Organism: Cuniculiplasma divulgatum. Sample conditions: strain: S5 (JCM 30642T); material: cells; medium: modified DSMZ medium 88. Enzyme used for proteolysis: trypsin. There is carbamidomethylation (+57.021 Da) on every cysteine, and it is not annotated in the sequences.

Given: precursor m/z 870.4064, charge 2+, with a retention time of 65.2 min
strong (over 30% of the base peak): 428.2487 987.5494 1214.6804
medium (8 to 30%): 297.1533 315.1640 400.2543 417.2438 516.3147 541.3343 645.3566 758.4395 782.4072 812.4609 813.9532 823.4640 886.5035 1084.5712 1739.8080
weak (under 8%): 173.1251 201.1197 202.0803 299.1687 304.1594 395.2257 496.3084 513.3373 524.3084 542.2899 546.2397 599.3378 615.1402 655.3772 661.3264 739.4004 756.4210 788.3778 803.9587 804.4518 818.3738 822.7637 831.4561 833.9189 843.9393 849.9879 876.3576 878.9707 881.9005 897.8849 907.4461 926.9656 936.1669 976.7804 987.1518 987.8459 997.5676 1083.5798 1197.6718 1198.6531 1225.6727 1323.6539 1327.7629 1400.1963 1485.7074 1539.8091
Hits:
#1 SMVVNDLYDWQDVR - low, 60%
#2 none of these - low, 40%
Neutral mass: 1738.798 Da
Fragment assignments: y6 818.3738, p 1739.8080